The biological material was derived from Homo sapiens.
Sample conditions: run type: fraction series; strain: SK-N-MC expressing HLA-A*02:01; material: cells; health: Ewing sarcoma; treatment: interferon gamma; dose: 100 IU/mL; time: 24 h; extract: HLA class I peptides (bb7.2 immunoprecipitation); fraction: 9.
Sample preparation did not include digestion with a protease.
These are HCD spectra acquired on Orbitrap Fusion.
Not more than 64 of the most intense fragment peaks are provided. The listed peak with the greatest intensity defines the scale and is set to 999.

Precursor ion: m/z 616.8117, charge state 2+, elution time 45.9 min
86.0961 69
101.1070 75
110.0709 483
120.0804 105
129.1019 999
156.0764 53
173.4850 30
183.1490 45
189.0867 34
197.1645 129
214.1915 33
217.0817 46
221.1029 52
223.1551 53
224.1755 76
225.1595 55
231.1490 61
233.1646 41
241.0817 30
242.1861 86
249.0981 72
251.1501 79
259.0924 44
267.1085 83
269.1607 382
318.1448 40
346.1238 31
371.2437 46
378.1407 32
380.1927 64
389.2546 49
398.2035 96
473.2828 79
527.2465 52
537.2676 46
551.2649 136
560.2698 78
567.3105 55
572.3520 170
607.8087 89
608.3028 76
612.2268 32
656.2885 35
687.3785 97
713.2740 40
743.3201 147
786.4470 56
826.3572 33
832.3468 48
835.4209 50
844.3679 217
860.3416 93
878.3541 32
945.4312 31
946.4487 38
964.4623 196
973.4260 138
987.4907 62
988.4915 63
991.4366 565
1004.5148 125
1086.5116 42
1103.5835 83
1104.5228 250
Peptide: KLFTSEEEHL
Confidence: 99%
Alternatives: none found
Calculated mass: 1231.6085 Da
Matched intensity: 60%
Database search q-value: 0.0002
Ions assigned:
m/z 269.1607: y2
m/z 398.2035: y3
m/z 527.2465: y4
m/z 656.2885: y5
m/z 743.3201: y6
m/z 844.3679: y7
m/z 991.4366: y8
m/z 1104.5228: y9
m/z 242.1861: b2
m/z 389.2546: b3
m/z 835.4209: b7
m/z 964.4623: b8
m/z 551.2649: b9^2+
m/z 251.1501: y2-H2O
m/z 380.1927: y3-H2O
m/z 826.3572: y7-H2O
m/z 973.4260: y8-H2O
m/z 1086.5116: y9-H2O
m/z 224.1755: b2-H2O
m/z 225.1595: b2-NH3
m/z 371.2437: b3-H2O
m/z 946.4487: b8-H2O
m/z 101.1070: a1
m/z 214.1915: a2
m/z 607.8087: prec-H2O^2+
m/z 608.3028: prec-NH3^2+
m/z 189.0867: internal TS
m/z 217.0817: internal SE
m/z 241.0817: internal EE-H2O
m/z 249.0981: internal EH-H2O
m/z 259.0924: internal EE
m/z 267.1085: internal EH
m/z 346.1238: internal SEE
m/z 86.0961: Imm-L/I
m/z 110.0709: Imm-H
m/z 120.0804: Imm-F